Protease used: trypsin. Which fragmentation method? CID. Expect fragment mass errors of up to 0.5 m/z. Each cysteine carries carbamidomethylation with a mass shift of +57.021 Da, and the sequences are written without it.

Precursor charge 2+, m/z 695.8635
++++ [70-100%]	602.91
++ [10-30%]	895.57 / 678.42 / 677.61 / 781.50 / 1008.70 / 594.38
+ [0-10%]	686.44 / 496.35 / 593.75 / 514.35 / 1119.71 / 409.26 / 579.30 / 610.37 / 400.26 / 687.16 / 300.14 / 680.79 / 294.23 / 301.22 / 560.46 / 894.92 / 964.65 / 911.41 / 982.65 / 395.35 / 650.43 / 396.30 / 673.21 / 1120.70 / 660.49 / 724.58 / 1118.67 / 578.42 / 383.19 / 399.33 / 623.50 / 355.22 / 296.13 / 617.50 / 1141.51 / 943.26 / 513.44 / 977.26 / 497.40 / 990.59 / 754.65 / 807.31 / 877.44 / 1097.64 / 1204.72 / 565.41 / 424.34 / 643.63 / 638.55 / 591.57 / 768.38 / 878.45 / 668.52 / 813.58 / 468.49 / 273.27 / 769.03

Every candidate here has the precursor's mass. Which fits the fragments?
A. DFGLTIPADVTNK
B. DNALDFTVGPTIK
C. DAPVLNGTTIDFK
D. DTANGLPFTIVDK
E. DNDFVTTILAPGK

Choice C, DAPVLNGTTIDFK. Matches among the b and y ions: 1 for A, 3 for B, 16 for C, 1 for D and 5 for E.

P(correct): 0.99
Peak identities: y2 294.23 | y3 409.26 | y5 623.50 | y6 724.58 | y7 781.50 | y8 895.57 | y9 1008.70 | y11 1204.72 | y11(2+) 602.91 | b4 383.19 | b5 496.35 | b6 610.37 | b8 768.38 | b10 982.65 | b11 1097.64 | y8-H2O 877.44 | y9-H2O 990.59 | b7-NH3 650.43 | b10-H2O 964.65 | a4 355.22 | p-H2O(2+) 686.44 | b5 iso1 497.40